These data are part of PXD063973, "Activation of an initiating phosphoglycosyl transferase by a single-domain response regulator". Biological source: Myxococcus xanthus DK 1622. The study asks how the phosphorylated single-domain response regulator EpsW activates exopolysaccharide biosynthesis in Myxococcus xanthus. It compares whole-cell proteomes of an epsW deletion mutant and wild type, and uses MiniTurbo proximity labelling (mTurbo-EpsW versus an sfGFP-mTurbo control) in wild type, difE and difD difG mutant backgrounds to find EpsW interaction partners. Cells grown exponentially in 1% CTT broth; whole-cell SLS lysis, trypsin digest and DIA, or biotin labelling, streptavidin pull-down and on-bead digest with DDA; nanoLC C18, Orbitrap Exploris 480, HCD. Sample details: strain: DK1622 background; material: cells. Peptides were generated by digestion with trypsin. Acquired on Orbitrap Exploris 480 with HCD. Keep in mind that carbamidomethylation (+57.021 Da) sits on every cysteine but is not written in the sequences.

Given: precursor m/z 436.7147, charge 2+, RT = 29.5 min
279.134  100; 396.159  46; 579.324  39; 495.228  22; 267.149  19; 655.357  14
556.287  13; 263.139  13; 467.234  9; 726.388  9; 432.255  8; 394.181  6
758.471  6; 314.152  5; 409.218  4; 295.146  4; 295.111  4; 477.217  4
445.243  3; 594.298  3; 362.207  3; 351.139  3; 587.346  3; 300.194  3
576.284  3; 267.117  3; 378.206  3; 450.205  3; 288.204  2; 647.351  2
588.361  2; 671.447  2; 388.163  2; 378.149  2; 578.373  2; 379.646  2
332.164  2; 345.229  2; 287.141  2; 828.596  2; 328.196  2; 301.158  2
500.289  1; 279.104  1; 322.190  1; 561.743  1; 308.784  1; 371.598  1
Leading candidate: TMYVVPY
Estimated probability: 55%
Measured neutral mass: 871.415 Da
Fragment matches: YV internal = 263.14 | MY-CO internal = 267.12 | y2 = 279.13 | MY internal = 295.11 | YVV internal = 362.21 | b3-H2O = 378.15 | y3 = 378.21 | MYV internal = 394.18 | b3 = 396.16 | a4 = 467.23 | b4-H2O = 477.22 | b4 = 495.23 | b5-H2O = 576.28 | b5 = 594.30